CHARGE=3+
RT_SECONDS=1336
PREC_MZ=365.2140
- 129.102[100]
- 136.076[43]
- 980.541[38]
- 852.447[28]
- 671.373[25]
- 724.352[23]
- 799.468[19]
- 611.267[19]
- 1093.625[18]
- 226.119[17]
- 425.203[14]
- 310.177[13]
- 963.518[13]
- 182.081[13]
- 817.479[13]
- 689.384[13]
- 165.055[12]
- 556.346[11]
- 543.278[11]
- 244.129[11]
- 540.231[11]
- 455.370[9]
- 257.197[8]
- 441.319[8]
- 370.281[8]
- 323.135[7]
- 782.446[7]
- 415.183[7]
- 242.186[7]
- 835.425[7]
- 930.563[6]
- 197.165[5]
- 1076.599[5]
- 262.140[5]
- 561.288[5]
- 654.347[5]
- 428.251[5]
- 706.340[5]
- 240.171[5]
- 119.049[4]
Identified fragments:
136.076  imm. Y
182.081  y1
242.186  b2
244.129  int(DK)
257.197  int(KK)
310.177  y2
370.281  b3
415.183  int(IADD)
425.203  y3
428.251  int(KIAD)
441.319  int(KKIA)
540.231  y4
611.267  y5
706.340  y6-18
724.352  y6
835.425  y7-17
852.447  y7
963.518  y8-17
980.541  y8
1093.625  precursor
Peptide: IKKIADDKY
How sure: 99%
PTMs: none
Chemical formula: C50H84N12O15
Error: +2.1 ppm
Share of listed intensity explained: 51%
Observed mass: 1092.620 Da
Residues whose order the peaks leave open: none

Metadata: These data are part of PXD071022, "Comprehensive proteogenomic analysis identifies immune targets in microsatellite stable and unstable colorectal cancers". Derived from Homo sapiens. Experimental condition: material: primary tumor tissue (colon); clinical group: colorectal adenocarcinoma; extract: HLA class I peptides (W6/32 immunoprecipitation). Data were acquired on peptides that had not been treated with a protease. The mass spectrometer used for acquisition was Orbitrap Ascend.